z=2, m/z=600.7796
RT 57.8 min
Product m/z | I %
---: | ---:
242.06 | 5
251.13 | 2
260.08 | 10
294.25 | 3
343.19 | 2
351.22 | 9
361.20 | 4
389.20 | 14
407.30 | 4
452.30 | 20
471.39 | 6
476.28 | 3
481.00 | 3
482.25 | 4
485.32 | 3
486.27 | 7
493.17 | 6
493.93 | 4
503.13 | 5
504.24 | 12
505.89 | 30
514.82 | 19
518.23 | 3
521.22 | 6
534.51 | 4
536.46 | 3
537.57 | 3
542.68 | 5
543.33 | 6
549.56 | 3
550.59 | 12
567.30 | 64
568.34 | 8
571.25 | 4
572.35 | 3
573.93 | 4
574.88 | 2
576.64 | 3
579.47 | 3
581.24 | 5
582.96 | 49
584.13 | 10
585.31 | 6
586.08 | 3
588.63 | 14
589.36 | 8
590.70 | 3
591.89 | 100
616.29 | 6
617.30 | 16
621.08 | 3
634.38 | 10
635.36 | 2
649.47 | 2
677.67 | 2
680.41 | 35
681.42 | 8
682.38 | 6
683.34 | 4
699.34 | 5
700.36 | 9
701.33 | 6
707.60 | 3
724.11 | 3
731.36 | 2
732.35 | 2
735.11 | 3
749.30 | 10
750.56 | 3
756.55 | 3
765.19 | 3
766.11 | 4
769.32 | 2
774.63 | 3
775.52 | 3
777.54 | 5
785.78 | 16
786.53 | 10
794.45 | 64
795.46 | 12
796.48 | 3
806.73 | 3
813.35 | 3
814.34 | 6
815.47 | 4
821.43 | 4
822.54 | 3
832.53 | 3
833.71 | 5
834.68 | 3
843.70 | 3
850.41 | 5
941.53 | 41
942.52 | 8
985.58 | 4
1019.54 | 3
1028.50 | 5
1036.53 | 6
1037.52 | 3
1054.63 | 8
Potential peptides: {"DGSFNLDTGFK": "99%"}
Calculated monoisotopic mass: 1199.5459 Da | Share of listed intensity explained: 61% | Cleavages seen: 9 of 10 | Source protein: Flagellar hook protein FlgE (flgE, Q18CZ4) | Protein positions: 115-125 | Neutral mass: 1199.545 Da
Peak identities:
m/z 242.06: b3-H2O
m/z 260.08: b3
m/z 294.25: y2
m/z 351.22: y3
m/z 389.20: b4-H2O
m/z 452.30: y4
m/z 504.24: b5-NH3
m/z 505.89: y9-H2O²⁺
m/z 514.82: y9²⁺
m/z 521.22: b5
m/z 567.30: y5
m/z 568.34: y5 M+1
m/z 591.89: p-H2O²⁺
m/z 616.29: b6-H2O
m/z 617.30: b6-NH3
m/z 634.38: b6
m/z 635.36: b6 M+1
m/z 680.41: y6
m/z 681.42: y6 M+1
m/z 731.36: b7-H2O
m/z 732.35: b7-NH3
m/z 749.30: b7
m/z 794.45: y7
m/z 795.46: y7 M+1
m/z 850.41: b8
m/z 941.53: y8
m/z 942.52: y8 M+1
m/z 1028.50: y9
m/z 1036.53: b10-H2O
m/z 1054.63: b10

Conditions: The analysed material came from Clostridioides difficile 630. Sample conditions: strain: 630Δerm; material: cells; extract: cytosolic protein fraction; medium: brain heart infusion (BHI) complex medium; time: late exponential phase; internal standard: 15N-labelled cells grown on 15N-CDCM. Enzyme used for proteolysis: trypsin. Mass spectrometer: LTQ Orbitrap Velos. Fragmentation method: CID. Low-resolution MS/MS; allow 0.5 m/z on fragment masses.